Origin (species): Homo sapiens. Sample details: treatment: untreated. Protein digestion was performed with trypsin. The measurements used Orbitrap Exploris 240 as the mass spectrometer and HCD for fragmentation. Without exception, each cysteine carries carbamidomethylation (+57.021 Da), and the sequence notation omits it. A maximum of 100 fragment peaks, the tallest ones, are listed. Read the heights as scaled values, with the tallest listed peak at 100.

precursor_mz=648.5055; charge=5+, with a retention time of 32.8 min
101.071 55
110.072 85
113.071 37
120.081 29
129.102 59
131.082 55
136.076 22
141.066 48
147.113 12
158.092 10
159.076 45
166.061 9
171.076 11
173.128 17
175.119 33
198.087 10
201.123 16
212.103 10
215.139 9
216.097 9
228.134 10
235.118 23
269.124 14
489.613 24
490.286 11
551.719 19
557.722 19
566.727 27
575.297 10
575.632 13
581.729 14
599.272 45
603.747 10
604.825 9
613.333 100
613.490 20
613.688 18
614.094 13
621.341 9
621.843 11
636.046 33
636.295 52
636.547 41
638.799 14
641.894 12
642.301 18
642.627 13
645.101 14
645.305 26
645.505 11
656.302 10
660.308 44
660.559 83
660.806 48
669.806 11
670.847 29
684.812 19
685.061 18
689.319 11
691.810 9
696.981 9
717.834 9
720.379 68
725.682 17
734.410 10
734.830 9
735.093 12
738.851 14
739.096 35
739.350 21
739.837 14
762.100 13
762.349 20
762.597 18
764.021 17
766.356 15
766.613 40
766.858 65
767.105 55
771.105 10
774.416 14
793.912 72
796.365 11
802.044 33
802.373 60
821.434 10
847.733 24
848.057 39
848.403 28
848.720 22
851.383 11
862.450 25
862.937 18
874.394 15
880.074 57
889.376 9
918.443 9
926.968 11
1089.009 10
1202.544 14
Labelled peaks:
175.119  y1
774.416  y6
613.333  y10++
670.847  y11++
720.379  y12++
793.912  y13++
862.450  y14++
575.297  y14+++
725.682  y17+++
764.021  y18+++
1202.544  y19++
802.044  y19+++
847.733  y20+++
880.074  y21+++
159.076  b2
158.092  y1-NH3
604.825  y10-NH3++
141.066  b2-H2O
269.124  b3-H2O
131.082  a2
645.101  p-NH3^5
101.071  imm Q
110.072  imm H
120.081  imm F
136.076  imm Y
575.632  y14+++ isotope
645.305  p-NH3^5 isotope
645.505  p-NH3^5 2nd isotope
802.373  y19+++ isotope
Interpretation: GTQSLNPHNDYCQHFVDTGHRPQNFIR [high, 99%]
Elemental formula: C139H204N46O43S | Theoretical neutral mass: 3237.4911 Da | Species: Homo sapiens | Observed mass: 3237.491 Da